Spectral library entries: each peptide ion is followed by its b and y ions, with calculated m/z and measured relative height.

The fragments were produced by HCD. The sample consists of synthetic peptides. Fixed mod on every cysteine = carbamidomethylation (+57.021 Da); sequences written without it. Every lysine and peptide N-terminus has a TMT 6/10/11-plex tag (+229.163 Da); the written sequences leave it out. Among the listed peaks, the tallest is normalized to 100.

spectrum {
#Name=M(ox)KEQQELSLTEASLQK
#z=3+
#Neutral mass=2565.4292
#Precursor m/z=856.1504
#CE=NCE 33
Ion m/z & Height & Annotation \\
1005.58 & 100 & y7 \\
704.45 & 94 & y4 \\
504.33 & 90 & y2 \\
775.49 & 85 & y5 \\
376.28 & 80 & y1 \\
724.89 & 79 & b8²⁺ \\
624.84 & 71 & b6²⁺ \\
904.53 & 59 & y6 \\
1205.69 & 57 & y9 \\
681.38 & 45 & b7²⁺ \\
617.42 & 39 & y3 \\
1118.66 & 28 & y8 \\
831.96 & 26 & b10²⁺ \\
932.00 & 22 & b12²⁺ \\
781.44 & 20 & b9²⁺ \\
1318.78 & 9 & y10 \\
}

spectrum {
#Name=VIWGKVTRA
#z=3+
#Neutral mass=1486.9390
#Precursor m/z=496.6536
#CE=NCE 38
Ion m/z & Height & Annotation \\
521.84 & 100 & b5²⁺ \\
580.36 & 74 & y8²⁺ \\
329.24 & 57 & b1 \\
442.32 & 46 & b2 \\
571.38 & 46 & b6²⁺ \\
523.82 & 37 & y7²⁺ \\
621.90 & 34 & b7²⁺ \\
860.55 & 11 & y6 \\
1046.63 & 11 & y7 \\
246.16 & 6 & y2 \\
430.78 & 6 & y6²⁺ \\
446.27 & 6 & y4 \\
628.40 & 6 & b3 \\
1159.71 & 6 & y8 \\
347.20 & 3 & y3 \\
}

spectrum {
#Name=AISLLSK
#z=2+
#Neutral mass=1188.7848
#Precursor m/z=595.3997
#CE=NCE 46
Ion m/z & Height & Annotation \\
301.21 & 100 & b1 \\
501.32 & 79 & b3 \\
414.29 & 47 & b2 \\
463.31 & 45 & y2 \\
614.41 & 37 & b4 \\
376.28 & 35 & y1 \\
576.39 & 26 & y3 \\
776.51 & 18 & y5 \\
727.49 & 15 & b5 \\
689.48 & 9 & y4 \\
889.59 & 7 & y6 \\
814.52 & 4 & b6 \\
445.30 & 3 & y6²⁺ \\
}

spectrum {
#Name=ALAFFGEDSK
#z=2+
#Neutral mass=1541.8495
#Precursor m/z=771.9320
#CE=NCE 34
Ion m/z & Height & Annotation \\
463.31 & 100 & y2 \\
485.33 & 74 & b3 \\
301.21 & 66 & b1 \\
414.29 & 65 & b2 \\
764.40 & 44 & y5 \\
632.40 & 41 & b4 \\
1080.56 & 35 & b8 \\
911.47 & 33 & y6 \\
1058.54 & 32 & y7 \\
1129.57 & 23 & y8 \\
779.47 & 22 & b5 \\
578.33 & 20 & y3 \\
376.28 & 17 & y1 \\
1242.66 & 15 & y9 \\
965.53 & 10 & b7 \\
707.38 & 9 & y4 \\
836.49 & 7 & b6 \\
1167.59 & 3 & b9 \\
}

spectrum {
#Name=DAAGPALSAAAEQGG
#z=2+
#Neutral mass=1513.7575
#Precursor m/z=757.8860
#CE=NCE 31
Ion m/z & Height & Annotation \\
712.38 & 100 & b6 \\
825.47 & 71 & b7 \\
1054.57 & 57 & b10 \\
983.54 & 43 & b9 \\
1125.61 & 39 & b11 \\
261.12 & 37 & y3 \\
544.29 & 37 & b4 \\
912.50 & 35 & b8 \\
1254.65 & 33 & b12 \\
487.27 & 31 & b3 \\
416.23 & 14 & b2 \\
345.20 & 10 & b1 \\
133.06 & 8 & y2 \\
390.16 & 8 & y4 \\
461.20 & 6 & y5 \\
641.35 & 6 & b5 \\
532.24 & 4 & y6 \\
}

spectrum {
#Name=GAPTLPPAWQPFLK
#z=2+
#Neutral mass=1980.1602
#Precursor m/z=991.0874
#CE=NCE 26
Ion m/z & Height & Annotation \\
669.41 & 100 & b5 \\
1312.76 & 81 & y9 \\
733.48 & 38 & y4 \\
358.23 & 29 & b2 \\
656.88 & 26 & y9²⁺ \\
1248.69 & 20 & b10 \\
376.28 & 18 & y1 \\
812.48 & 13 & y12²⁺ \\
1623.95 & 13 & y12 \\
556.33 & 12 & b4 \\
861.54 & 8 & y5 \\
1215.71 & 8 & y8 \\
1120.64 & 7 & b9 \\
489.36 & 6 & y2 \\
1047.62 & 6 & y6 \\
934.56 & 5 & b8 \\
1605.90 & 5 & b13 \\
766.47 & 3 & b6 \\
1425.85 & 3 & y10 \\
287.19 & 2 & b1 \\
848.00 & 2 & y13²⁺ \\
1492.81 & 2 & b12 \\
713.43 & 1 & y10²⁺ \\
1694.98 & 1 & y13 \\
}